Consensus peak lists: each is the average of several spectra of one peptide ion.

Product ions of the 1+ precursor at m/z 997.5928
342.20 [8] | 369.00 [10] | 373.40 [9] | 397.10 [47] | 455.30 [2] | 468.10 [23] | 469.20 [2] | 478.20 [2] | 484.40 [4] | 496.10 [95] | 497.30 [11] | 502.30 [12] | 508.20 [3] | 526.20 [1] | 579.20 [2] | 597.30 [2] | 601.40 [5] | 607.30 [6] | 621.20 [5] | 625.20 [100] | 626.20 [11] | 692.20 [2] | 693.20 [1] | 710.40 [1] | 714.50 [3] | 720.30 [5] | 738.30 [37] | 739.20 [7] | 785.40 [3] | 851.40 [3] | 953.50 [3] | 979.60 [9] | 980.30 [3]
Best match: Q(pyro)TALVELLK
Match confidence: 0.99
Mods: cyclisation to pyroglutamate on Q1 | Formula: C46H80N10O14 | Calculated mass: 996.5855 Da | Share of listed intensity explained: 88% | Cleavages seen: 6 of 8 | Taxon: Bos taurus
Explained peaks: a4 (369.00) | b4 (397.10) | a5 (468.10) | b5-H2O (478.20) | b5 (496.10) | b5 isotope (497.30) | y4 (502.30) | y5 (601.40) | b6-H2O (607.30) | b6 (625.20) | b6 isotope (626.20) | b7-H2O (720.30) | b7 (738.30) | b7 isotope (739.20) | y7 (785.40) | b8 (851.40) | p-H2O (979.60)

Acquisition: Sample source (organism): Bos taurus. The spectra were recorded with CID fragmentation. The fragment scans are low resolution (about ±0.5 m/z).